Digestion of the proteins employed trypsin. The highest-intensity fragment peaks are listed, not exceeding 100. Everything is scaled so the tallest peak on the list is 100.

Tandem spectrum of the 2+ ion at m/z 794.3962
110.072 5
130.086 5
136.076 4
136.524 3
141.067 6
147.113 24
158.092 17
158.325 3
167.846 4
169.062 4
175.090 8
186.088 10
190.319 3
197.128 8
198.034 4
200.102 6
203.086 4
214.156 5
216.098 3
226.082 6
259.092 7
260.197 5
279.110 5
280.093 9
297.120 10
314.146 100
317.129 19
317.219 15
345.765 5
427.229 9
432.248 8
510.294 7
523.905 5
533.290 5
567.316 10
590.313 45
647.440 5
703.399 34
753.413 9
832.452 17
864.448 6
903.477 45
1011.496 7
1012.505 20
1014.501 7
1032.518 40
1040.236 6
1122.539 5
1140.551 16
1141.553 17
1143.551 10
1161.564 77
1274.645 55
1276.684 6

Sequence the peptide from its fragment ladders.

The neutral mass of the precursor (m/z 794.3962, 2+) is 1586.778 Da.

The y ions, taken from the C-terminus, build up from water plus a proton (19.018):
y1 147.113: +128.095 = K
y2 260.197: +113.084 = L/I
y3 317.219: +57.022 = G
y4 432.248: +115.029 = D
y5 533.290: +101.042 = T
y6 590.313: +57.023 = G
y7 703.399: +113.086 = L/I
y8 832.452: +129.053 = E
y9 903.477: +71.025 = A
y10 1032.518: +129.041 = E
y11 1161.564: +129.046 = E
y12 1274.645: +113.081 = L/I
Gap between the last y ion and the whole peptide (MH+): 313.14 = a gap, not read here

The b series is read from the N-terminus and starts from a proton (1.007):
b2 186.088: +185.081 = a gap that could be A + N, or G + Q
b3 314.146: +128.058 = Q
b4 427.229: +113.083 = L/I

These steps get as far as <gap 185.081>QLEEAELGTDGLK, leaving the gaps open. Mass does not tell L from I, so L stands for either.

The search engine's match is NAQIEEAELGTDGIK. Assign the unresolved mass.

185.081 = NA (calculated 185.080)
Its calculated mass is 1586.779 Da, and the precursor gives 1586.778.

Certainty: confident
Annotated peaks: 130.086: y1-NH3+; 147.113: y1+; 158.092: a2+; 169.062: b2-NH3+; 186.088: b2+; 200.102: internal AQ; 259.092: internal EE; 260.197: y2+; 297.120: b3-NH3+; 314.146: b3+; 317.219: y3+; 427.229: b4+; 432.248: y4+; 533.290: y5+; 590.313: y6+; 703.399: y7+; 832.452: y8+; 903.477: y9+; 1014.501: y10-H2O+; 1032.518: y10+; 1143.551: y11-H2O+; 1161.564: y11+; 1274.645: y12+
Probably mixed in: MANEEEESVGSYIK (2+), giving 203.086: b2+; 317.129: b3+; 510.294: y4+; 567.316: y5+; 753.413: y7+; 1011.496: y9+